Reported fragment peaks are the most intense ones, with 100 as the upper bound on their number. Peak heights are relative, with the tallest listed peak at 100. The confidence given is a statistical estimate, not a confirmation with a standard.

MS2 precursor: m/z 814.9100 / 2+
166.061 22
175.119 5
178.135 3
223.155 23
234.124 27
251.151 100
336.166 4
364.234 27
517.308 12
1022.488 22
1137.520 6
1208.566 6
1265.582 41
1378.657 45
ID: LHLGADGTMTDALASR
Certainty: probable
Elemental formula: C67H113N21O24S
Calculated mass: 1627.7988 Da
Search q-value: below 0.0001
Neutral mass: 1627.805 Da
Stretches of unproven order: L1-H2, G7-D11, A12-S15
Fragment assignments: {"175.119": "y1", "223.155": "a2", "251.151": "b2", "364.234": "b3", "517.308": "y5", "1022.488": "y10", "1137.520": "y11", "1208.566": "y12", "1265.582": "y13", "1378.657": "y14"}

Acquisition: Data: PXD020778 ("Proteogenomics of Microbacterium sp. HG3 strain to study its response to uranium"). The sample derives from Microbacterium sp. Sample details: strain: HG3. The proteins had been digested by trypsin. Note that the instrument was Q Exactive HF.